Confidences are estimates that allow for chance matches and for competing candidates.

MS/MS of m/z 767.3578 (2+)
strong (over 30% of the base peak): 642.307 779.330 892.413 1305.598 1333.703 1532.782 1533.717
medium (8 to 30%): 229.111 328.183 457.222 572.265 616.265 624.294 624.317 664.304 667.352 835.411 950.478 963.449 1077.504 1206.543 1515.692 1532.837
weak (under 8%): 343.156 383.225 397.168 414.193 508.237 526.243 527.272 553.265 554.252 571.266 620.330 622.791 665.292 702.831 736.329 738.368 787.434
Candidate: EVVENALDSC(+57.02)LER
Posterior probability: 99%
Formula: C62H104N18O25S; Calculated mass: 1532.7141 Da; Cleavages seen: 8 of 12; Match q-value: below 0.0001; Measured neutral mass: 1532.701 Da; Order not fixed by the main ion series: S9-R13
Peak assignments: [(328.183, "b3"), (343.156, "internal VEN"), (414.193, "internal VENA"), (457.222, "b4"), (553.265, "b5-H2O"), (554.252, "b5-NH3"), (571.266, "b5"), (624.294, "b6-H2O"), (642.307, "b6"), (664.304, "y5"), (702.831, "y12++"), (738.368, "b7-NH3"), (779.330, "y6"), (892.413, "y7"), (963.449, "y8"), (1077.504, "y9"), (1206.543, "y10"), (1305.598, "y11"), (1533.717, "parent")]

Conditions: Digestion enzyme: trypsin.